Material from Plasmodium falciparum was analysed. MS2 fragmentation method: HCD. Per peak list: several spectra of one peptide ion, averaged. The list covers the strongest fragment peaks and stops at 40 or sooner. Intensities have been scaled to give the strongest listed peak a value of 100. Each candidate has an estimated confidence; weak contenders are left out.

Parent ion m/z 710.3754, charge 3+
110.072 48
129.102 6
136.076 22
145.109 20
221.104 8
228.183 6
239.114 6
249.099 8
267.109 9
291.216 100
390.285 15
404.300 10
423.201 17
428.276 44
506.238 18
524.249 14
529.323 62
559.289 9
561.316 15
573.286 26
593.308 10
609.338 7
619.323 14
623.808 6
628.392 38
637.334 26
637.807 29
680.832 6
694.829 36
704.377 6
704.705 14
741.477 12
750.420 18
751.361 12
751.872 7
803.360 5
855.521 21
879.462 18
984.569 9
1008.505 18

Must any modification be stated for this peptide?
Yes, as follows: an iTRAQ 4-plex tag on the N-terminus and an iTRAQ 4-plex tag on K15.

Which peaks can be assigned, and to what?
[(110.072, "imm. H"), (136.076, "imm. Y"), (145.109, "whole tag"), (221.104, "int(TH-H2O)"), (239.114, "int(TH)"), (249.099, "int(EH-H2O)"), (267.109, "int(EH)"), (291.216, "y1"), (423.201, "b2"), (428.276, "y2"), (506.238, "b3-H2O"), (524.249, "b3"), (529.323, "y3"), (561.316, "y8²⁺"), (573.286, "b8²⁺"), (609.338, "a4"), (619.323, "b4-H2O"), (628.392, "y4"), (637.334, "b4"), (637.807, "b9²⁺"), (694.829, "b10²⁺"), (704.377, "precursor-H2O³⁺"), (704.705, "precursor-NH3³⁺"), (741.477, "y5"), (750.420, "b5"), (855.521, "y6"), (879.462, "b6"), (984.569, "y7"), (1008.505, "b7")]

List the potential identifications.
[iTRAQ4plex]-YDTLLEEHENLVTHK[iTRAQ4plex]
Assignment confidence: 0.99
Lower-ranked matches: none

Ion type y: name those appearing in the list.
y1, y2, y3, y4, y5, y6, y7 and y8.

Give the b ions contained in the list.
b2, b3, b4, b5, b6, b7, b8, b9 and b10.

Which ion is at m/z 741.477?
m/z 741.477, ion y5, the last 5 residues (LVTHK), charge 1+.